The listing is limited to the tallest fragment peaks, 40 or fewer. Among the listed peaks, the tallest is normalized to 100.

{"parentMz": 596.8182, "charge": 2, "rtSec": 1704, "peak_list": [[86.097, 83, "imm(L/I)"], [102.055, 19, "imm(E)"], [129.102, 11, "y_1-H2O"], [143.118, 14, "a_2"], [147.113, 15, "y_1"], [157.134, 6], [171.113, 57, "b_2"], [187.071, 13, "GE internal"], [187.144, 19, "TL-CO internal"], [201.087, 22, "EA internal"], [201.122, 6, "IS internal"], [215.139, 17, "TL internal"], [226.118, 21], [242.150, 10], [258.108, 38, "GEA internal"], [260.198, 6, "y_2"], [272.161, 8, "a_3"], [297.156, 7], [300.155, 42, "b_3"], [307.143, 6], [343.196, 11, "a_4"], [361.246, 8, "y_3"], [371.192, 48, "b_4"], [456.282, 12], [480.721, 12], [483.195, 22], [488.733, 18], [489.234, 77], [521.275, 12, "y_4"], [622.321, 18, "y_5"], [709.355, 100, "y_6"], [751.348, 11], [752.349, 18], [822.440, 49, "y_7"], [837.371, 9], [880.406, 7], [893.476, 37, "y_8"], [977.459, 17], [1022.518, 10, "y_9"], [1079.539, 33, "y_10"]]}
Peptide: LGEAISTC[Carbamidomethyl]TLK 0.99
Modifications: carbamidomethylation on C8
Formula: C50H89N13O18S
Theoretical neutral mass: 1191.6169 Da
Share of listed intensity explained: 73%
Cleavages seen: 10 of 10
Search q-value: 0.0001
Protein match: Titin (PSYICH_LOCUS13344, A0A9P0D1M7)
Protein's organism: Psylliodes chrysocephalus
Precursor neutral mass: 1191.622 Da

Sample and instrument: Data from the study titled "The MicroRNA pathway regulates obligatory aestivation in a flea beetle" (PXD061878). This sample is of Psylliodes chrysocephalus origin. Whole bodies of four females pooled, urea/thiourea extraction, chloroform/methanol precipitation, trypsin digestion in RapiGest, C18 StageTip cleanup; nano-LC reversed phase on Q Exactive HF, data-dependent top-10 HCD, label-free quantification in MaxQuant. Digestion enzyme: trypsin. Fragmented by HCD.